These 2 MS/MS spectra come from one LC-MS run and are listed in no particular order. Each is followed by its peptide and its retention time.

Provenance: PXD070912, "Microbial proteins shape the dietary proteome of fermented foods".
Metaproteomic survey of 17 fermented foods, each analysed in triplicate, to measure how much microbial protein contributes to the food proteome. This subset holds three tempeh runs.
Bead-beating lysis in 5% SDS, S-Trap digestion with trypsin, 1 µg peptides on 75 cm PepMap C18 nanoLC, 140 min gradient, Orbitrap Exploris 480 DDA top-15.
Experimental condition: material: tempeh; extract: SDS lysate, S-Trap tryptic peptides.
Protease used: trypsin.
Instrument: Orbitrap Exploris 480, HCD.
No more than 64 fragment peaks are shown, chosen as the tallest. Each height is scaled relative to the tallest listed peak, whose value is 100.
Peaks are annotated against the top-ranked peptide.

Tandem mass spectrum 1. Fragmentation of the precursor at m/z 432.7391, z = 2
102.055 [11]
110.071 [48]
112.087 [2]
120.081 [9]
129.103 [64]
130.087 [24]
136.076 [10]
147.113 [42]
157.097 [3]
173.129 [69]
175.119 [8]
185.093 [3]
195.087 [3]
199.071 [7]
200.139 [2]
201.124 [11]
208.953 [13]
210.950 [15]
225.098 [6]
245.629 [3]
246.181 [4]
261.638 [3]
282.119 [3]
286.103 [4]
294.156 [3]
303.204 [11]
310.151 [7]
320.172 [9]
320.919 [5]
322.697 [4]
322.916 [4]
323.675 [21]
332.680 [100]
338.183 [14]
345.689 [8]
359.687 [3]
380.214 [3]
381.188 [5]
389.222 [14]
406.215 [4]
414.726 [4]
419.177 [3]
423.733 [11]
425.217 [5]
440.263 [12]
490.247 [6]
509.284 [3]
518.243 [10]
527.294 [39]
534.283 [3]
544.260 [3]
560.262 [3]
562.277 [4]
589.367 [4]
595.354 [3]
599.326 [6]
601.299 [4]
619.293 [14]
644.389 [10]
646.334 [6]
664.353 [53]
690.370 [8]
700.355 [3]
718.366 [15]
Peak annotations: [(110.071, "H immonium"), (129.103, "y1-H2O"), (130.087, "y1-NH3"), (147.113, "y1"), (157.097, "internal GV"), (173.129, "a2"), (195.087, "internal HG"), (201.124, "b2"), (225.098, "internal HS"), (246.181, "y2"), (282.119, "internal SHG"), (294.156, "internal HGV"), (303.204, "y3"), (310.151, "b6^2"), (320.172, "b3-H2O"), (323.675, "y6-H2O^2"), (332.680, "y6^2"), (338.183, "b3"), (359.687, "b7^2"), (380.214, "y7-H2O^2"), (381.188, "internal SHGV"), (389.222, "y7^2"), (419.177, "internal HSHG"), (423.733, "p-H2O^2"), (425.217, "b4"), (440.263, "y4"), (509.284, "y5-H2O"), (527.294, "y5"), (534.283, "a5"), (544.260, "b5-H2O"), (562.277, "b5"), (619.293, "b6"), (664.353, "y6"), (690.370, "a7"), (700.355, "b7-H2O"), (718.366, "b7")]
Rank 1: SLHSHGVK
Estimated probability: 0.99
RT (min): 37.9

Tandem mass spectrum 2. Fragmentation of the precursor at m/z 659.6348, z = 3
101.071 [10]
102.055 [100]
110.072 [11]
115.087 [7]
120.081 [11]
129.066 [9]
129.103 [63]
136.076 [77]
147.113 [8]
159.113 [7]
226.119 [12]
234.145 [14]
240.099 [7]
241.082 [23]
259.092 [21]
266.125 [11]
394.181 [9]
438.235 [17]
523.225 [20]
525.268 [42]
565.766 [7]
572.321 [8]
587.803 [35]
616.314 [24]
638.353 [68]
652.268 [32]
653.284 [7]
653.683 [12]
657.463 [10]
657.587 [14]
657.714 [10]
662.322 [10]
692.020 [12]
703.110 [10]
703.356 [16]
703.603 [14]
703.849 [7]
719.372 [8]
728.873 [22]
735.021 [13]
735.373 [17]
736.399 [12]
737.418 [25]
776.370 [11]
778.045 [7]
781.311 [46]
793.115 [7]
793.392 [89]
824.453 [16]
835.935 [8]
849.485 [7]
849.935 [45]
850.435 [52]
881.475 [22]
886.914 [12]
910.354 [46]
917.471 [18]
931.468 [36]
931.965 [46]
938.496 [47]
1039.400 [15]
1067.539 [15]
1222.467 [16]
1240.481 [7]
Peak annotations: [(101.071, "Q immonium"), (102.055, "E immonium"), (110.072, "H immonium"), (120.081, "F immonium"), (129.103, "y1-H2O"), (147.113, "y1"), (234.145, "y2"), (266.125, "b2"), (394.181, "b3"), (438.235, "y4"), (523.225, "b4"), (525.268, "y5"), (638.353, "y6"), (652.268, "b5"), (737.418, "y7"), (781.311, "b6"), (824.453, "y8"), (881.475, "y9"), (910.354, "b7"), (938.496, "y10"), (1039.400, "b8"), (1067.539, "y11"), (1222.467, "b11-H2O"), (1240.481, "b11")]
Rank 1: HQQEEEEEGGSVLSGFSK
Estimated probability: 0.99
RT (min): 52.0